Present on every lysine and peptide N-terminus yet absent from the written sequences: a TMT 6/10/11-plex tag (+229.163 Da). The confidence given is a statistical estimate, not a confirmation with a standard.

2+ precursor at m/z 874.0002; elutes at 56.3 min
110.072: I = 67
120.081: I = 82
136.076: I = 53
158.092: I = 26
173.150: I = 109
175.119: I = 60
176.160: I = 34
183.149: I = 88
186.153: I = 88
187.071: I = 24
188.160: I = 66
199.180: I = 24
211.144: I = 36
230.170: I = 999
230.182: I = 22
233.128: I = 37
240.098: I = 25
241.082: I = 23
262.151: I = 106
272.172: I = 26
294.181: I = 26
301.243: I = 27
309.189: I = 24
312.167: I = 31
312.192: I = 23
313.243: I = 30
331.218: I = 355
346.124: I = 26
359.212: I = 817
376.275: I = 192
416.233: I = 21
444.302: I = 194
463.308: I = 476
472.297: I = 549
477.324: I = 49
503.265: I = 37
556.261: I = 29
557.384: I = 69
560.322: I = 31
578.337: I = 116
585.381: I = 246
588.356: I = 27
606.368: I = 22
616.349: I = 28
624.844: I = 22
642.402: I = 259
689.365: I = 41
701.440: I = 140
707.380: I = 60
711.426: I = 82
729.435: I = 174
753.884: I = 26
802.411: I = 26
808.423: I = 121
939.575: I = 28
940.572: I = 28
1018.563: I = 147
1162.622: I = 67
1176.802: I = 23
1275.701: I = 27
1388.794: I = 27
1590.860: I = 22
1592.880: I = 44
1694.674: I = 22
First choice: ELLGSPITEDSK
Match confidence: secure, 99%
Mods: only the fixed ones
Calculated monoisotopic mass: 1745.9817 Da
Error: +2.4 ppm
Matched intensity: 80%
Backbone bonds with an ion: 10 of 11
Order taken from the database: P6-I7
Fragment ions: internal PI-CO 183.149, internal PI 211.144, tag ion 230.170, internal PIT-H2O 294.181, internal PIT 312.192, a1 331.218, internal TED 346.124, b1 359.212, y1 376.275, a2 444.302, y2 463.308, b2 472.297, internal PITED 556.261, a3 557.384, y3-H2O 560.322, y3 578.337, b3 585.381, b4 642.402, y4-H2O 689.365, a5 701.440, y4 707.380, b5-H2O 711.426, b5 729.435, y5 808.423, b7 939.575, b7 isotope 940.572, y7 1018.563, y9 1162.622, y10 1275.701, y11 1388.794

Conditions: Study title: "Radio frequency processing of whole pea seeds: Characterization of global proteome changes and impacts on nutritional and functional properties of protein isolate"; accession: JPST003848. Biological source: Lathyrus oleraceus subsp. oleraceus. Recorded for this sample: material: seed protein isolate. Protease for the digest: trypsin. Fragmentation was carried out by HCD, with Q Exactive as the instrument.